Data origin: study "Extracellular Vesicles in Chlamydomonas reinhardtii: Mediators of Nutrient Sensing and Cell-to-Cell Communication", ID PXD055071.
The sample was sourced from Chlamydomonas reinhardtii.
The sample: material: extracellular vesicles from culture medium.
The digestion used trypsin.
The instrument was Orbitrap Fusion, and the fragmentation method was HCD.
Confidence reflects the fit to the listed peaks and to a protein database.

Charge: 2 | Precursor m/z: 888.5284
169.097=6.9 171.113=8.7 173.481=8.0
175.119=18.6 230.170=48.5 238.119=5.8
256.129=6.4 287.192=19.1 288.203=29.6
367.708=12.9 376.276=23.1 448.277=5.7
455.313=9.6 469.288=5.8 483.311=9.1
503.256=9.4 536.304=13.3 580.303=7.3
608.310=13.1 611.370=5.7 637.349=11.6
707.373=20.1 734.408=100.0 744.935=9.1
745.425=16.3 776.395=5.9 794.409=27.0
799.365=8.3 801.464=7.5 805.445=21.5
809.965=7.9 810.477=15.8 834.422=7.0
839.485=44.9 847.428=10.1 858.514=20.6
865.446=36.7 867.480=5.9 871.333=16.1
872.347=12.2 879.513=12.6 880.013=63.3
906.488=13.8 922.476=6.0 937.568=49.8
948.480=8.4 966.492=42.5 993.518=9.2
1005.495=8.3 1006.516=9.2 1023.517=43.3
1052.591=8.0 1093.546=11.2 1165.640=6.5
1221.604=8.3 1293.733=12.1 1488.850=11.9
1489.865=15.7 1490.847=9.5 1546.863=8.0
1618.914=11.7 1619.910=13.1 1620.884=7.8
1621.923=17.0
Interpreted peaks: 175.12 (y1), 288.20 (y2), 580.30 (y4), 937.57 (y5), 1052.59 (y6), 1293.73 (y9), 1489.87 (y11), 745.43 (y11++), 287.19 (b1), 483.31 (b3), 611.37 (b5), 839.49 (b7), 1488.85 (b10), 744.94 (b10++), 801.46 (b11++), 455.31 (a3), 879.51 (p-H2O++), 880.01 (p-NH3++), 230.17 (intact tag)
Call: (+229.16)-GPVGAIDK(+229.16)YEIR
Posterior probability: 0.99
Elemental formula: C75[13C]8H136N18[15N]2O22; Precursor mass error: +4.2 ppm; Intensity explained: 37%; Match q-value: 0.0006; Measured neutral mass: 1775.042 Da; Order not fixed by the main ion series: P2-V3, G4-A5, Y9-E10